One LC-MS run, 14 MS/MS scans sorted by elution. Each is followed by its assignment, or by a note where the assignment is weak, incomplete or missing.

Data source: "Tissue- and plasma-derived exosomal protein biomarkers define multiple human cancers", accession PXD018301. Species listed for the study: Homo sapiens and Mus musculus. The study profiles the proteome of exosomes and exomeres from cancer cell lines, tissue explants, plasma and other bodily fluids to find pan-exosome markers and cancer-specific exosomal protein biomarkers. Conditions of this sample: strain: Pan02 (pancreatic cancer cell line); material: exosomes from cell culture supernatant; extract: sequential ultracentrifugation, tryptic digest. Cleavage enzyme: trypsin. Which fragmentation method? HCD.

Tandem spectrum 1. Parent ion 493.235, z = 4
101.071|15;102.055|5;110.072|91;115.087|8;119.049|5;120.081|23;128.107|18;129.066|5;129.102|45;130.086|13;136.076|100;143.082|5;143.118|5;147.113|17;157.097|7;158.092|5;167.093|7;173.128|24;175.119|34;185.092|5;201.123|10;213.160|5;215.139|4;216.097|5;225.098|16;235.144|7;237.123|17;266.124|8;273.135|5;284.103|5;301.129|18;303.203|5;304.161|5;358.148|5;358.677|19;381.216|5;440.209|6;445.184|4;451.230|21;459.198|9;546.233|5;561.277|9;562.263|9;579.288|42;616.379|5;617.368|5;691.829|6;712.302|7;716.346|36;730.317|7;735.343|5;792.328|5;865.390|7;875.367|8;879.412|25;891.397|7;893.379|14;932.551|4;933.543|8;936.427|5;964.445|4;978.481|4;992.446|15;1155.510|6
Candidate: no confident match

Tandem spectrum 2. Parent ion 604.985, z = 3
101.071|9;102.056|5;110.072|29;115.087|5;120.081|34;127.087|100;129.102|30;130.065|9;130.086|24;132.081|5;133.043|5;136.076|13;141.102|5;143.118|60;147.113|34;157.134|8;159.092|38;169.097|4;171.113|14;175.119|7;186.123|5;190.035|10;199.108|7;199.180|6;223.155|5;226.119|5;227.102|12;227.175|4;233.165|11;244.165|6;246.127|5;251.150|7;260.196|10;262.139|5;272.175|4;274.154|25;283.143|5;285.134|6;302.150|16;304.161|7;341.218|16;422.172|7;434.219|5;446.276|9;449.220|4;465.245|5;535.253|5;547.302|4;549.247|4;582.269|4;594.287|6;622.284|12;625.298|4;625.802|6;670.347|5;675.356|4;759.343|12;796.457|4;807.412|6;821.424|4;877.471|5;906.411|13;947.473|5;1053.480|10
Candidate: GLDDLRHQSSGTVWLK as its M+1 isotope (fairly confident, 90%)
Assignments: a2+ = 143.118; W immonium = 159.092; y1+ = 147.113; y1-H2O+ = 129.102; H immonium = 110.072; y1-NH3+ = 130.086; b2+ = 171.113; y2+ = 260.196; Q immonium = 101.071; y3+ = 446.276; b7+ = 807.412; b12-H2O++ isotope = 625.802; b6+ = 670.347; y8+ = 877.471; y14++ = 821.424; b12-H2O++ = 625.298

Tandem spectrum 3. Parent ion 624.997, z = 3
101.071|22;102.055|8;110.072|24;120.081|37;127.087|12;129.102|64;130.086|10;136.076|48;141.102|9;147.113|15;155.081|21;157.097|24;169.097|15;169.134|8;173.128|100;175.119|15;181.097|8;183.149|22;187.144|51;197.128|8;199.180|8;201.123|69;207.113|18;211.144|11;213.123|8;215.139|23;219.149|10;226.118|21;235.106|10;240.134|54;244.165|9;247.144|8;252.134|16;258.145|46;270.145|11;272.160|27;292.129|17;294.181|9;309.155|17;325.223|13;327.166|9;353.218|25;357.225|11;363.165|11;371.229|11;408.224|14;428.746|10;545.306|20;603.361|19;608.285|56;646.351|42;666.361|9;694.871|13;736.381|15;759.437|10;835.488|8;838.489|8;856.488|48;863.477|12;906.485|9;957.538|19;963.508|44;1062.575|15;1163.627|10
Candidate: GRIYLPYLQN[Deamidated]WSHPK (doubtful, 20%) or VTEQGDVSVPTLEQLEK as its M+1 isotope (doubtful, 15%) or GRIYLPYLQ[Deamidated]NWSHPK (doubtful, 5%)
Assignments for the first candidate: y1-H2O+ = 129.102; Y immonium = 136.076; H immonium = 110.072; Q immonium = 101.071; y4-NH3++ = 226.118; b5+ = 603.361; y1+ = 147.113; b7+ = 863.477; y1-NH3+ = 130.086; y2+ = 244.165; a7+ = 835.488

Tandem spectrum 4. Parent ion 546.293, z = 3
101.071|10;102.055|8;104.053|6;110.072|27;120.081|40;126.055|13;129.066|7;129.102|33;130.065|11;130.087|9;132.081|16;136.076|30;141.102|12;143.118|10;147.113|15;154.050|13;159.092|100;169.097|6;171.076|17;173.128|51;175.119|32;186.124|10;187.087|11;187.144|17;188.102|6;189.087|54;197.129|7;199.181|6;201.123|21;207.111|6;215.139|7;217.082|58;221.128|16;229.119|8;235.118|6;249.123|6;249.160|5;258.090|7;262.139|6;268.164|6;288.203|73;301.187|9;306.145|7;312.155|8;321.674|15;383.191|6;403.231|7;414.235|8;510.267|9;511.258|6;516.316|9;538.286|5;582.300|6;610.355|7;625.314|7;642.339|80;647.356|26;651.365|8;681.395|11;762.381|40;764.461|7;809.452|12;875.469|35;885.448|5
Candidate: [Carbamidomethyl]-KLDPVAAGWPPC[Carbamidomethyl]LR (tentative, 45%) or K[Carbamidomethyl]LDPVAAGWPPC[Carbamidomethyl]LR (doubtful, 25%) or KLD[Carbamidomethyl]PVAAGWPPC[Carbamidomethyl]LR (doubtful, 5%)
Positional isomers that this scan does not fully resolve.
Assignments for the first candidate: W immonium = 159.092; y5+ = 642.339; y2+ = 288.203; y1+ = 175.119; y5++ = 321.674; b8+ = 809.452; b2-H2O++ = 141.102; b6+ = 681.395; b1+ = 186.124; b3+ = 414.235; int(DPV) = 312.155; b5+ = 610.355; y5-NH3+ = 625.314; int(DPVA) = 383.191; int(PVA) = 268.164; int(PVAAGW) = 582.300; y7+ = 885.448; b10-NH3++ = 538.286

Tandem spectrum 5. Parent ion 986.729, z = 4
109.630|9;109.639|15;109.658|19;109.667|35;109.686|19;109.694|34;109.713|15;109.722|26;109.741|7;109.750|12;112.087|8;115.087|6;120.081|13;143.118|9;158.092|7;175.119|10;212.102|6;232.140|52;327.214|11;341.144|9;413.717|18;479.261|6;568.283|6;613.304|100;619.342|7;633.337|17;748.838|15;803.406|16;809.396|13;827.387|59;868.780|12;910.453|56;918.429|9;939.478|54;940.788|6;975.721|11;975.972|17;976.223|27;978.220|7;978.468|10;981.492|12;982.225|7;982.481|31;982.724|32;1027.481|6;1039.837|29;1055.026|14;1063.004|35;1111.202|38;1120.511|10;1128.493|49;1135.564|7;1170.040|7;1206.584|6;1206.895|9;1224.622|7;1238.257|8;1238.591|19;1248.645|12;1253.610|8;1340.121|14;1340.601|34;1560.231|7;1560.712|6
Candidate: AVRGNDGRPTQLPNEVN[Deamidated]AAFPLERPDWDYTTTEGR (fairly confident, 90%)
Assignments: b6+ = 613.304; y7+ = 827.387; b17++ = 910.453; b26+++ = 939.478; y2+ = 232.140; y9+ = 1128.493; y29+++ = 1111.202; y18++ = 1063.004; precursor-H2O++++ 2nd isotope = 982.724; precursor-H2O++++ isotope = 982.481; b28+++ = 1039.837; b33+++ isotope = 1238.591; b8++ = 413.717; b12++ = 633.337; b15++ = 803.406; y12++ = 748.838; y23++ = 1340.121; b20++ = 1055.026; b8-NH3+ = 809.396; F immonium = 120.081; b12-NH3+ = 1248.645; b19++ = 981.492; b24+++ = 868.780; b3+ = 327.214; y19++ = 1120.511; y1+ = 175.119; a2+ = 143.118; y15++ = 918.429; int(PNE) = 341.144; R-NH3 immonium = 112.087; b33+++ = 1238.257; y20++ = 1170.040; b11-NH3+ = 1135.564; b23++ = 1224.622; precursor-H2O++++ = 982.225; y1-NH3+ = 158.092; int(PN) = 212.102; b11-NH3++ = 568.283; y17++ = 1027.481

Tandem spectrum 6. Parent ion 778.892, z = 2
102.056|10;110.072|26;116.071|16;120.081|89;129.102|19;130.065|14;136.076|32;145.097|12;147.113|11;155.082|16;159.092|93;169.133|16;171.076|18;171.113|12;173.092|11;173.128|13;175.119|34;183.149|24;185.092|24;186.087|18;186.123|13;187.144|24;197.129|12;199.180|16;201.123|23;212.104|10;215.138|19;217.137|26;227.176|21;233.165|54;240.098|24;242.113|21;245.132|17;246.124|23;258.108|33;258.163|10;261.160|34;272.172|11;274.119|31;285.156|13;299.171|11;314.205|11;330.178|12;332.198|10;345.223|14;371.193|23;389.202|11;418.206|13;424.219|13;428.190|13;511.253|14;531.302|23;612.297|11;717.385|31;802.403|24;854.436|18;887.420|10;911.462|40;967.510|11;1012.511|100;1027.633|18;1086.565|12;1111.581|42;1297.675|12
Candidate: ATSWVTGHWWGLR (confident, 99%)
Assignments: y8+ = 1012.511; W immonium = 159.092; y9+ = 1111.581; y7+ = 911.462; y1+ = 175.119; y5+ = 717.385; H immonium = 110.072; y4+ = 531.302; b3-H2O+ = 242.113; y6+ = 854.436; b2-H2O+ = 155.082; y3+ = 345.223; b4-H2O+ = 428.190; a2+ = 145.097; b2+ = 173.092

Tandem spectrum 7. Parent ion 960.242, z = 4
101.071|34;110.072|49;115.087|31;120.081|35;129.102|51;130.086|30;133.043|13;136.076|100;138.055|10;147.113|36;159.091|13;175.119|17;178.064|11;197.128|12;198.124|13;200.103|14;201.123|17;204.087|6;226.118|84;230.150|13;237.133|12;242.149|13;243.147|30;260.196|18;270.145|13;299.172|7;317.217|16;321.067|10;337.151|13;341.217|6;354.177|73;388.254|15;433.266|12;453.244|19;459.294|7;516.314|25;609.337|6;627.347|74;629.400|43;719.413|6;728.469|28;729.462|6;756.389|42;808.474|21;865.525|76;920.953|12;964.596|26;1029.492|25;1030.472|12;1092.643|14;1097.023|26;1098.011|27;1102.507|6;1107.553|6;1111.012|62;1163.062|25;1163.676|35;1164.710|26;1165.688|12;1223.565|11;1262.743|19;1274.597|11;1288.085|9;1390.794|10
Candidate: ELRLDEPPRTC[Carbamidomethyl]WSSLC[Carbamidomethyl]GYPQQVAQVHVLGAAGLK as its M+2 isotope (confident, 99%)
Assignments: Y immonium = 136.076; int(PQ) = 226.118; y9+ = 865.525; b5+ = 627.347; int(PQQ) = 354.177; b18++ = 1111.012; y1-H2O+ = 129.102; H immonium = 110.072; y7+ = 629.400; b6+ = 756.389; y1+ = 147.113; y12+ = 1163.676; Q immonium = 101.071; y1-NH3+ = 130.086; y8+ = 728.469; y10+ = 964.596; y6+ = 516.314; b17++ = 1029.492; y16++ = 808.474; int(PQQV) = 453.244; y13+ = 1262.743; y2+ = 260.196; int(SL) = 201.123; y3+ = 317.217; y4+ = 388.254; int(AQ) = 200.103; y11+ = 1092.643; W immonium = 159.091; int(LGA) = 242.149; C(cam) immonium = 133.043; int(PQ-CO) = 198.124; y5++ = 230.150; int(VH) = 237.133; y9++ = 433.266; b15++ = 920.953; b20++ = 1223.565; y14+ = 1390.794; int(QVA) = 299.172; y5+ = 459.294; b28+++ = 1107.553; b5-H2O+ = 609.337; b18-NH3++ = 1102.507; int(VLGA) = 341.217

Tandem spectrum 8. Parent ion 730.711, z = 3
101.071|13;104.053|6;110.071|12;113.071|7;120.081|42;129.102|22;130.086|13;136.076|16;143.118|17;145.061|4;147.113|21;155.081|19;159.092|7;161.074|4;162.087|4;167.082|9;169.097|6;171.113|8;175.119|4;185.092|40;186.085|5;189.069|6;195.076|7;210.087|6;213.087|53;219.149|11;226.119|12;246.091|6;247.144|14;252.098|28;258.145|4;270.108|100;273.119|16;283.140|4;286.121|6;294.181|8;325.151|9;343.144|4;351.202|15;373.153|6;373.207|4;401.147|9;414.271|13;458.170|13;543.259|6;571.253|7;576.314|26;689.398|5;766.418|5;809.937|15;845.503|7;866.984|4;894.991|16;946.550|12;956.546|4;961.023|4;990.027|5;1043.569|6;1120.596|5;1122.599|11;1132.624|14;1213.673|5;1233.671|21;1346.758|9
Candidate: DPGMGISGQLTWTRLPQGFK as its M+1 isotope (confident, 99%)
Assignments: b3+ = 270.108; b2+ = 213.087; F immonium = 120.081; a2+ = 185.092; b3-H2O+ = 252.098; y5+ = 576.314; y1-H2O+ = 129.102; y10+ = 1233.671; y1+ = 147.113; int(PG) = 155.081; int(GI-CO) = 143.118; y16++ = 894.991; int(SGQ) = 273.119; y14++ = 809.937; y3+ = 351.202; y9+ = 1132.624; b5+ = 458.170; Q immonium = 101.071; y1-NH3+ = 130.086; int(PQ) = 226.119; y8+ = 946.550; y11+ = 1346.758; b4+ = 401.147; y2+ = 294.181; int(GI) = 171.113; y7+ = 845.503; b6+ = 571.253; W immonium = 159.092; b2-H2O+ = 195.076; int(GM) = 189.069; M immonium = 104.053; a6+ = 543.259; a4+ = 373.153; int(GMG) = 246.091; int(PGM) = 286.121; y13++ = 766.418; y6+ = 689.398; int(PQG) = 283.140; int(PGMG) = 343.144; int(GIS) = 258.145; int(GM-CO) = 161.074; int(SG) = 145.061

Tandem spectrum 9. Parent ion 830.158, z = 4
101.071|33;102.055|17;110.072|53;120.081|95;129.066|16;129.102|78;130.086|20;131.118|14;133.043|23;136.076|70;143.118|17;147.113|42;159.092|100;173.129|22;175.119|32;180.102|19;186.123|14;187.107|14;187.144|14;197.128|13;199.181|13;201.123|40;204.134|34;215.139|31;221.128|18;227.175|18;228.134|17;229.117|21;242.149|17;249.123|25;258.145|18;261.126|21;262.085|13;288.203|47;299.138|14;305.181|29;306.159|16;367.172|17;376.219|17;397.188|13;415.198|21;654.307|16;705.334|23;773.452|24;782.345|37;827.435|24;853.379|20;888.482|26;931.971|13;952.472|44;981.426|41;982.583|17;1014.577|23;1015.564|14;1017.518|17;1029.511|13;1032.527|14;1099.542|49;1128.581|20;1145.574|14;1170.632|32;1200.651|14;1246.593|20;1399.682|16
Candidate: HTQPSSSGAQLC[Carbamidomethyl]TVYYASLNFRDIMLATGK as its M+1 isotope (fairly confident, 90%)
Assignments: F immonium = 120.081; y1-H2O+ = 129.102; Y immonium = 136.076; H immonium = 110.072; y1+ = 147.113; b8+ = 782.345; y2+ = 204.134; Q immonium = 101.071; y3+ = 305.181; C(cam) immonium = 133.043; b9+ = 853.379; y1-NH3+ = 130.086; y4-NH3++ = 180.102; y4+ = 376.219; b3+ = 367.172; y2-NH3+ = 187.107; y2-H2O+ = 186.123; y16++ = 931.971

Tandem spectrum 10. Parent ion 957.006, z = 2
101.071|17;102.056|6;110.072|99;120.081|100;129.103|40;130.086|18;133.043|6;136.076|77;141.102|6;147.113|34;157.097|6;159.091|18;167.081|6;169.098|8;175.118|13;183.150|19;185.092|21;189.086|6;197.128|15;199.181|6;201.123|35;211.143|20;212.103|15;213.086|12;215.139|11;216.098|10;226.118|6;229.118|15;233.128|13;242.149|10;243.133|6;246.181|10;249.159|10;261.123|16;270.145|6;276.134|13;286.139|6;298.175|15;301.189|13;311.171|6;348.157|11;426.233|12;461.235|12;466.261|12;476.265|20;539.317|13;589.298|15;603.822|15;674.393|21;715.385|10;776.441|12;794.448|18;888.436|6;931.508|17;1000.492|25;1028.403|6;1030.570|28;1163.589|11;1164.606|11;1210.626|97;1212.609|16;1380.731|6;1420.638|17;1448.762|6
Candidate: YPLSAGIPLPSPQDLMGR as its M+1 isotope (fairly confident, 90%)
Assignments: y11+ = 1210.626; Y immonium = 136.076; y9+ = 1000.492; y4+ = 476.265; Q immonium = 101.071; b2+ = 261.123; b6+ = 589.298; int(PLS) = 298.175; int(PLSAGI) = 539.317; a2+ = 233.128; y1+ = 175.118; int(PLSAG) = 426.233; b4+ = 461.235; int(SAG) = 216.098; int(AGI) = 242.149; y13+ = 1380.731

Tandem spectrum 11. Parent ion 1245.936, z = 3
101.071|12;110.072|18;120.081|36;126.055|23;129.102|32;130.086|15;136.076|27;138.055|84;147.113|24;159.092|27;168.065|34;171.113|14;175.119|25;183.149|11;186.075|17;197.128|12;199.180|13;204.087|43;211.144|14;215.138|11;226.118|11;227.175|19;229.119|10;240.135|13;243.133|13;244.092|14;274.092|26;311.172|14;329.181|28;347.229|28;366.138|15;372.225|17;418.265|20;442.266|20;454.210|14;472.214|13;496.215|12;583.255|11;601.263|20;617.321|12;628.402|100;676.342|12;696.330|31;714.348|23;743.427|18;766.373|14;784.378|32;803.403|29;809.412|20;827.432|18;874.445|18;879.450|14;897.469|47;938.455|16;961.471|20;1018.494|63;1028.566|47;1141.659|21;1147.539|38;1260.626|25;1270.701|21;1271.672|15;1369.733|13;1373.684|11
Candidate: HSEAATVLEQYAQ[Deamidated]DYEEAVLLLLEGSAWEEALR as its M+1 isotope (tentative, 40%) or HSEAATVLEQ[Deamidated]YAQDYEEAVLLLLEGSAWEEALR as its M+1 isotope (doubtful, 25%) or HSEAATVLEQYAQDYEEAVLLLLEGSAWEEALR as its M+2 isotope (doubtful, 20%)
A deamidated peptide is hard to tell from a heavier isotope of the unmodified one.
Assignments for the first candidate: y9+ = 1018.494; b4-H2O++ = 204.087; y10+ = 1147.539; b7+ = 696.330; y6+ = 803.403; W immonium = 159.092; Y immonium = 136.076; y1+ = 175.119; y11+ = 1260.626; y8+ = 961.471; b8+ = 809.412; y7+ = 874.445; H immonium = 110.072; b9+ = 938.455; Q immonium = 101.071; b5+ = 496.215; y5+ = 617.321

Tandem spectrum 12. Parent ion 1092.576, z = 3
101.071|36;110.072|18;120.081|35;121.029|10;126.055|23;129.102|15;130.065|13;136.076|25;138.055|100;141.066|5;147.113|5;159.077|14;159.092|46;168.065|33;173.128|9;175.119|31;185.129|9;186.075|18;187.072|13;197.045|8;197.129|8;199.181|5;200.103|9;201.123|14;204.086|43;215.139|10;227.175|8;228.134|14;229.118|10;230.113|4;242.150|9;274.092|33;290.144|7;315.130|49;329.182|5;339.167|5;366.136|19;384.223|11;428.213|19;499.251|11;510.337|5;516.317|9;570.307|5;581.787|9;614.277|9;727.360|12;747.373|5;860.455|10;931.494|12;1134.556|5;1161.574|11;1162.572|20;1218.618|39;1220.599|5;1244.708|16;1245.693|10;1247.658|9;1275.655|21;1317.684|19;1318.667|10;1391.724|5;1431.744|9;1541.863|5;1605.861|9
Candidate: RFNSEILC[Carbamidomethyl]AALWGVNLLVGTENGLMLLDR as its M+1 isotope (fairly confident, 85%)
Assignments: W immonium = 159.092; y11+ = 1218.618; F immonium = 120.081; y1+ = 175.119; b11+ = 1275.655; b10+ = 1162.572; y12+ = 1317.684; y8+ = 931.494; int(GVNL) = 384.223; y10+ = 1161.574; b7+ = 860.455; y4+ = 516.317; a11+ = 1247.658; b10++ = 581.787; y2+ = 290.144; b6+ = 747.373

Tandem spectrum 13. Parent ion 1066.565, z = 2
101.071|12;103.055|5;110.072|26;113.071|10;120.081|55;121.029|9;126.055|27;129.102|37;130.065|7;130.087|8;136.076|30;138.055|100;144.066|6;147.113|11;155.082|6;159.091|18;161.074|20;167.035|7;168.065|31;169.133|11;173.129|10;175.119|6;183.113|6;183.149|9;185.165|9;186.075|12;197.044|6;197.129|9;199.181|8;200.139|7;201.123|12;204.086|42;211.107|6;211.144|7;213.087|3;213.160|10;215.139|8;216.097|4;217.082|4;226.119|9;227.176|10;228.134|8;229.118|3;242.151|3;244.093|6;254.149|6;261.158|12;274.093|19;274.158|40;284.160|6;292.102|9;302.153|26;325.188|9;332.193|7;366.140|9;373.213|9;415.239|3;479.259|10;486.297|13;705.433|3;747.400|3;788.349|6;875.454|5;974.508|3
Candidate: [Carbamidomethyl]-MLLEDELQDAVLLLFANK (doubtful, 35%)
Assignments: F immonium = 120.081; a2+ = 274.158; y1-H2O+ = 129.102; b2+ = 302.153; a1+ = 161.074; y9-NH3++ = 486.297; y2+ = 261.158; Q immonium = 101.071; y1+ = 147.113; y4+ = 479.259; y1-NH3+ = 130.087; y3+ = 332.193; b6+ = 788.349; y6+ = 705.433; b3+ = 415.239

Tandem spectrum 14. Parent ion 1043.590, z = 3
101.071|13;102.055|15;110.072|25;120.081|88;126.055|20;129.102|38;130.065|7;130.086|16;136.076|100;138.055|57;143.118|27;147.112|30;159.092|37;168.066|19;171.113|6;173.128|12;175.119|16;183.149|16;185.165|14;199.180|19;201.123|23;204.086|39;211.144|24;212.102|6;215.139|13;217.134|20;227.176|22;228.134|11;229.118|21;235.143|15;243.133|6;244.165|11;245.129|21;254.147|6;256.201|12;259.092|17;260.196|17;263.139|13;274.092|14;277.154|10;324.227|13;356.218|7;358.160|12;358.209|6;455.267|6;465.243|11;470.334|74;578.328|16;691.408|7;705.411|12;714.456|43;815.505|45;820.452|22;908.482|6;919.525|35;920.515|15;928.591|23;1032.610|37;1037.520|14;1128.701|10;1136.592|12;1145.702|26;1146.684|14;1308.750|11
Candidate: VDIHLLEVLLYVEEFDASLLTPFPLLK as its M+2 isotope (confident, 99%)
Assignments: Y immonium = 136.076; F immonium = 120.081; y4+ = 470.334; y7+ = 815.505; y6+ = 714.456; y1-H2O+ = 129.102; b9+ = 1032.610; b8+ = 919.525; y1+ = 147.112; b10+ = 1145.702; H immonium = 110.072; int(PL) = 211.144; int(SL) = 201.123; y8+ = 928.591; b7+ = 820.452; int(LL) = 227.176; int(PF) = 245.129; int(DI) = 229.118; int(PF-CO) = 217.134; int(LL-CO) = 199.180; y2+ = 260.196; int(EE) = 259.092; b5+ = 578.328; y1-NH3+ = 130.086; int(PL-CO) = 183.149; int(YV-CO) = 235.143; E immonium = 102.055; int(PLL) = 324.227; int(YV) = 263.139; int(LT) = 215.139; int(VEE) = 358.160; int(SL-CO) = 173.128; b11+ = 1308.750; b4+ = 465.243; int(LY) = 277.154; y10+ = 1128.701; int(LLE) = 356.218; b6+ = 691.408; int(FPL) = 358.209; int(LE) = 243.133; int(PFPL) = 455.267